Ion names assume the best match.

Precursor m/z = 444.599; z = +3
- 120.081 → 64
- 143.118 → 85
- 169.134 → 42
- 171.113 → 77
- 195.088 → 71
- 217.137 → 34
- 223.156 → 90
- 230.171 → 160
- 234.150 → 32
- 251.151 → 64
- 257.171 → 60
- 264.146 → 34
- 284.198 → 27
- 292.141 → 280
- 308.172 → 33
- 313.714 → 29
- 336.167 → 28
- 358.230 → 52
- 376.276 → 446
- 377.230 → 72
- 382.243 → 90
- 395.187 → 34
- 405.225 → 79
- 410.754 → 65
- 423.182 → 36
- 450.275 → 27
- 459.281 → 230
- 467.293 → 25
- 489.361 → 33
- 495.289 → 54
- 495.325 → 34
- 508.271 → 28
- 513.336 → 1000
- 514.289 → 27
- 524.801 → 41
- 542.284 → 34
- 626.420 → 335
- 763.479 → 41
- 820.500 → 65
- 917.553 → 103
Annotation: 513.34: y2+ | 376.28: y1+ | 626.42: y3+ | 292.14: int(PGH) | 459.28: y6++ | 230.17: whole tag | 917.55: y6+ | 223.16: int(HI-CO) | 382.24: y4++ | 143.12: a2+ | 405.23: int(PGHI) | 171.11: b2+ | 195.09: int(GH) | 410.75: y5++ | 820.50: y5+ | 251.15: int(HI) | 257.17: y2++ | 524.80: y7++ | 763.48: y4+ | 423.18: int(MPGH) | 542.28: int(PGHIH) | 495.33: y2-H2O+ | 308.17: int(GHI) | 313.71: y3++ | 284.20: b3+
Hits:
- IGIMPGHIHK[TMT6plex]: 0.99
PTMs: a TMT 6/10/11-plex tag on K10 | Monoisotopic mass: 1330.7747 Da | Explained intensity: 86% | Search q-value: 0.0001 | Measured neutral mass: 1330.775 Da | Order not shown by the fragments: I1-G2

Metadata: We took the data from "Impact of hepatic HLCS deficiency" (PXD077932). The origin of the sample is Mus musculus. Sample conditions: run type: fraction series; material: liver; genotype: Hlcs floxed; time: 24 h fasted; tmt mix: eGFP-injected control and iCre-injected Hlcs liver knockout; fraction: 5. The digestion used trypsin. Instrument: Orbitrap Fusion Lumos, HCD.